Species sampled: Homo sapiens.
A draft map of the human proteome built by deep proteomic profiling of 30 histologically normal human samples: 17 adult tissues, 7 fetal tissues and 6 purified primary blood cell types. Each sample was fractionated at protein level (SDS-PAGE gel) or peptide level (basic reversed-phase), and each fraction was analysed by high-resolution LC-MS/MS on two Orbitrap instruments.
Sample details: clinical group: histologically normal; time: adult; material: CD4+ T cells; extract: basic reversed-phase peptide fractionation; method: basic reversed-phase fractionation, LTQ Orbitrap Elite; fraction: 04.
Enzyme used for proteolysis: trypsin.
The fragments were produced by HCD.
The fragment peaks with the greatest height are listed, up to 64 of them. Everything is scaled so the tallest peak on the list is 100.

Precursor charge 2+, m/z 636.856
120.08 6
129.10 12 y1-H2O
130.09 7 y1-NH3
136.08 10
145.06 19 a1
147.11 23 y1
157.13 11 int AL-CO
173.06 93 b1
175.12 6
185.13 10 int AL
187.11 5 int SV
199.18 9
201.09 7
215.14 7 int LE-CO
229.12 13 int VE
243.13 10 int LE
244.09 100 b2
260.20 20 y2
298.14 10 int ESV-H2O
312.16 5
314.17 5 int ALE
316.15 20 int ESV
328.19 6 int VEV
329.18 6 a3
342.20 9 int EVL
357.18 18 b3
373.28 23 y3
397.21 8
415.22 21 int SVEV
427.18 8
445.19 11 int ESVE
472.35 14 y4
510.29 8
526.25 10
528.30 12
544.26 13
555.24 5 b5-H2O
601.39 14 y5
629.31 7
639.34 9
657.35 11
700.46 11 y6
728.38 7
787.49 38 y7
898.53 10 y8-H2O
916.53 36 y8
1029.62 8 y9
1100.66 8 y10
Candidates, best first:
#1 [Carbamyl]-EALESVEVLIK | 0.99
PTMs: carbamylation on the N-terminus
Matched intensity: 81%
Cleavages seen: 10 of 10
Protein match: Cytoskeleton-associated protein 5 (CKAP5, Q14008)
Protein's organism: Homo sapiens
Neutral mass: 1271.697 Da